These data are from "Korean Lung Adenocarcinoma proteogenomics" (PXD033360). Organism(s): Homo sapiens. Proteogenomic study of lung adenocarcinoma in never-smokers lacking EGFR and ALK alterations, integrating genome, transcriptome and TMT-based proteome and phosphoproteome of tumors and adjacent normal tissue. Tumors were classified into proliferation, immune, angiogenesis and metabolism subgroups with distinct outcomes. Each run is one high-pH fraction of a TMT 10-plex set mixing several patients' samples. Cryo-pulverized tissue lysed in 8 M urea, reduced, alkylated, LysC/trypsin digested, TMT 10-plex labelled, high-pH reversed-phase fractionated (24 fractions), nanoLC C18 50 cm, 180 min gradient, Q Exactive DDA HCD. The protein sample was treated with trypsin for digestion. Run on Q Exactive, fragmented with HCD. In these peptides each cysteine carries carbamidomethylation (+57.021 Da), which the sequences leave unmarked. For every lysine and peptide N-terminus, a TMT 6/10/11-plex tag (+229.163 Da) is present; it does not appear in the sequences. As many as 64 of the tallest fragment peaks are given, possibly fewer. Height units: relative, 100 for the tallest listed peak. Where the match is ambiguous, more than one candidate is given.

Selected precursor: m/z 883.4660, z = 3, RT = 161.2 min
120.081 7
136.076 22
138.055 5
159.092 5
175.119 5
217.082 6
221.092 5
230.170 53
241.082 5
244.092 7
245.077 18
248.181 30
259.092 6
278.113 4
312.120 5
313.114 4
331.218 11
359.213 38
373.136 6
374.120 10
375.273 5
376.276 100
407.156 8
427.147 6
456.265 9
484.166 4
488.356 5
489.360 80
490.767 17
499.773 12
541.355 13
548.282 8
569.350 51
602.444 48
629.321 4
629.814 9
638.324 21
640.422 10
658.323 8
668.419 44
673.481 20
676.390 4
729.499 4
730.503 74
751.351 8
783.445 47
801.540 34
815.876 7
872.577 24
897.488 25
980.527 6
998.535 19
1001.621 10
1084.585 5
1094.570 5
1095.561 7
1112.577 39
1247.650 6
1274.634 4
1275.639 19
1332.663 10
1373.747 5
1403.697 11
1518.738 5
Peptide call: EPIVDNTNYGADEEAAGALLK
Posterior probability: 99%
Calculated monoisotopic mass: 2647.3747 Da
From protein: Spectrin alpha chain, erythrocytic 1 (SPTA1, P02549)
Residues: 919-939
Taxon: Homo sapiens
Precursor neutral mass: 2647.376 Da
Annotated peaks: 136.076 imm Y, 217.082 int DE-CO, 221.092 int YG, 230.170 tag ion, 241.082 int EE-H2O, 244.092 int GAD, 245.077 int DE, 259.092 int EE, 278.113 int NY, 331.218 a1, 359.213 b1, 373.136 int GADE, 374.120 int DEE, 376.276 y1, 407.156 int YGAD, 456.265 b2, 489.360 y2, 541.355 a3, 569.350 b3, 602.444 y3, 640.422 a4, 668.419 b4, 673.481 y4, 730.503 y5, 783.445 b5, 801.540 y6, 872.577 y7, 897.488 b6, 980.527 b7-H2O, 998.535 b7, 1001.621 y8, 1084.585 a8, 1094.570 b8-H2O, 1095.561 b8-NH3, 1112.577 b8, 1247.650 a9, 1275.639 b9, 1332.663 b10, 1373.747 y12, 1403.697 b11, 1518.738 b12